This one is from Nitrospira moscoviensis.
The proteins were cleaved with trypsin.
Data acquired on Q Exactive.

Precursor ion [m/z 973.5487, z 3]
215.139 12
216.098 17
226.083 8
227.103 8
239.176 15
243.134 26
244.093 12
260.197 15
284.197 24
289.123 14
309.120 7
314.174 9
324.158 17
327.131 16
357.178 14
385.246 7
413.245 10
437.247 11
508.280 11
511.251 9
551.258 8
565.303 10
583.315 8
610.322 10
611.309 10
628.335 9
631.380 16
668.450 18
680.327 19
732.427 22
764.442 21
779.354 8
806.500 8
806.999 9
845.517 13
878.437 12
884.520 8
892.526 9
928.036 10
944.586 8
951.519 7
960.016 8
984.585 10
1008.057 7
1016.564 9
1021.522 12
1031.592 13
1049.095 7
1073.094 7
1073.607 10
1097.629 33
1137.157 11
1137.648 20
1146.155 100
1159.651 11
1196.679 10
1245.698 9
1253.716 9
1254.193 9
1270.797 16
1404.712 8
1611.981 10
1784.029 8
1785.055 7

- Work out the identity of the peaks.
  - y2 +LK, 260.20
- y7, 631.38
- y8 +T, 732.43
- y9 +L, 845.52
- y10 +V, 944.59
- y13 +RGI, 1270.80
- y16 +IID, 1611.98
- y16(2+), 806.50
- y18 +GD, 1784.03
- y18(2+), 892.53
- y19(2+) +A, 928.04
- y20(2+) +L, 984.59
- y21(2+) +E, 1049.10
- y22(2+) +P, 1097.63
- y23(2+) +P, 1146.16
- y24(2+) +T, 1196.68
- y25(2+) +N, 1253.72
- b3 +VAL, 284.20
- b4 +E, 413.25
- b6 +NT, 628.34
- y23-H2O(2+), 1137.16
- y23-NH3(2+), 1137.65
- b6-H2O, 610.32
- b6-NH3, 611.31
- a4, 385.25
- internal LT, 215.14
- internal NT, 216.10
- internal EN-H2O, 226.08
- internal PE, 227.10
- internal LE, 243.13
- internal EN, 244.09
- internal ALE, 314.17
- internal PPE, 324.16
- internal LEN, 357.18
- internal PPELA, 508.28
- internal PPELAG, 565.30
- y16(2+) M+1, 807.00

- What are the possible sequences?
  VALENTPPELAGDIIDRGIVLTGGGSLLK, probability 0.99